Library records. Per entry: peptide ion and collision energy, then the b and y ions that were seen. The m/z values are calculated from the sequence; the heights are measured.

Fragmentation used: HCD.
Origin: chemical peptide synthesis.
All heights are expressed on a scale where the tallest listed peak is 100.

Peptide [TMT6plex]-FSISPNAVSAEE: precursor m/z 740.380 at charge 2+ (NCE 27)
1. [148.060] 6 (y1)
2. [277.103] 18 (y2)
3. [348.140] 5 (y3)
4. [435.172] 17 (y4)
5. [577.355] 18 (b3)
6. [664.387] 62 (b4)
7. [875.482] 24 (b6)
8. [946.520] 75 (b7)
9. [1045.588] 100 (b8)
10. [1132.620] 31 (b9)
11. [1203.657] 26 (b10)

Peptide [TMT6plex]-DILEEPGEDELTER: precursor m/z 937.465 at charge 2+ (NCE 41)
1. [175.119] 38 (y1)
2. [304.162] 6 (y2)
3. [345.197] 100 (b1)
4. [405.209] 5 (y3)
5. [458.281] 36 (b2)
6. [518.293] 13 (y4)
7. [571.365] 24 (b3)
8. [647.336] 25 (y5)
9. [700.408] 24 (b4)
10. [762.363] 5 (y6)
11. [829.450] 16 (b5)
12. [948.427] 1 (y8)
13. [983.525] 1 (b7)
14. [1045.480] 13 (y9)
15. [1174.522] 2 (y10)
16. [1227.594] 2 (b9)
17. [1303.565] 1 (y11)
18. [1416.649] 1 (y12)
19. [1529.733] 2 (y13)

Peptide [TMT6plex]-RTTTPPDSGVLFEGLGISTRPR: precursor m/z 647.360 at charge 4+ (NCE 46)
1. [175.119] 27 (y1)
2. [193.639] 4 (b1++)
3. [244.163] 2 (b2++)
4. [265.164] 2 (y4++)
5. [272.172] 38 (y2)
6. [294.687] 3 (b3++)
7. [308.680] 4 (y5++)
8. [345.211] 6 (b4++)
9. [386.271] 12 (b1)
10. [393.733] 15 (y7++)
11. [428.273] 5 (y3)
12. [442.264] 7 (b6++)
13. [450.275] 5 (y8++)
14. [478.785] 25 (y9++)
15. [499.777] 82 (b7++)
16. [543.293] 29 (b8++)
17. [571.804] 100 (b9++)
18. [588.367] 4 (b3)
19. [616.353] 16 (y5)
20. [616.841] 18 (y11++)
21. [621.338] 56 (b10++)
22. [673.383] 20 (y12++)
23. [677.880] 26 (b11++)
24. [689.414] 11 (b4)
25. [722.917] 2 (y13++)
26. [729.437] 5 (y6)
27. [751.414] 11 (b12++)
28. [772.423] 1 (b20+++)
29. [786.458] 20 (y7)
30. [794.944] 13 (y15++)
31. [815.936] 2 (b13++)
32. [844.446] 4 (b14++)
33. [852.457] 5 (y16++)
34. [883.520] 3 (b6)
35. [899.542] 4 (y8)
36. [900.984] 6 (y17++)
37. [929.499] 6 (b16++)
38. [949.510] 1 (y18++)
39. [956.564] 11 (y9)
40. [998.547] 14 (b7)
41. [1050.558] 4 (y20++)
42. [1085.579] 8 (b8)
43. [1142.600] 23 (b9)
44. [1232.675] 3 (y11)
45. [1241.669] 7 (b10)
46. [1345.759] 2 (y12)
47. [1354.753] 2 (b11)

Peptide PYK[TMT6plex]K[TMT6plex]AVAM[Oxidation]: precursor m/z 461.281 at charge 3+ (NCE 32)
1. [166.053] 50 (y1)
2. [237.090] 35 (y2)
3. [261.123] 4 (b2)
4. [309.694] 25 (b3++)
5. [488.323] 33 (b4++)
6. [523.842] 94 (b5++)
7. [561.359] 7 (y6++)
8. [573.376] 100 (b6++)
9. [608.895] 37 (b7++)
10. [618.381] 6 (b3)
11. [642.891] 12 (y7++)
12. [764.454] 4 (y5)

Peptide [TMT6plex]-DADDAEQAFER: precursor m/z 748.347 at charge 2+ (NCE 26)
1. [175.119] 34 (y1)
2. [345.197] 20 (b1)
3. [416.234] 7 (b2)
4. [522.267] 4 (y4)
5. [531.261] 68 (b3)
6. [646.288] 100 (b4)
7. [650.326] 31 (y5)
8. [717.325] 6 (b5)
9. [779.368] 4 (y6)
10. [846.368] 38 (b6)
11. [850.405] 90 (y7)
12. [965.432] 65 (y8)
13. [974.426] 7 (b7)
14. [1045.464] 22 (b8)
15. [1080.459] 5 (y9)
16. [1151.496] 27 (y10)
17. [1192.532] 7 (b9)
18. [1321.575] 30 (b10)

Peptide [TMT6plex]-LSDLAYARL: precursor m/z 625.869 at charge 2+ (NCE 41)
1. [132.102] 4 (y1)
2. [288.203] 6 (y2)
3. [343.254] 23 (b1)
4. [430.286] 11 (b2)
5. [522.303] 5 (y4)
6. [545.313] 83 (b3)
7. [560.322] 7 (b8++)
8. [593.341] 55 (y5)
9. [658.397] 55 (b4)
10. [706.425] 49 (y6)
11. [729.434] 100 (b5)
12. [821.452] 8 (y7)
13. [892.498] 29 (b6)
14. [908.484] 31 (y8)
15. [963.535] 15 (b7)

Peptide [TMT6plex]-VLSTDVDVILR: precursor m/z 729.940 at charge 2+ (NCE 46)
1. [175.119] 100 (y1)
2. [288.203] 18 (y2)
3. [329.239] 71 (b1)
4. [401.287] 11 (y3)
5. [442.323] 34 (b2)
6. [500.355] 93 (y4)
7. [529.355] 19 (b3)
8. [615.382] 6 (y5)
9. [630.402] 8 (b4)
10. [714.451] 33 (y6)
11. [745.429] 74 (b5)
12. [829.478] 4 (y7)
13. [844.498] 8 (b6)
14. [930.525] 3 (y8)
15. [959.525] 69 (b7)
16. [1017.557] 6 (y9)
17. [1058.593] 6 (b8)
18. [1130.642] 7 (y10)

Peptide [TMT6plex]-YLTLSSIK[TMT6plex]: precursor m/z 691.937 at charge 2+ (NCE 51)
1. [376.276] 29 (y1)
2. [393.234] 100 (b1)
3. [489.360] 7 (y2)
4. [506.318] 45 (b2)
5. [576.392] 5 (y3)
6. [607.365] 28 (b3)
7. [663.424] 5 (y4)
8. [720.449] 7 (b4)
9. [776.508] 2 (y5)
10. [807.481] 4 (b5)
11. [877.556] 1 (y6)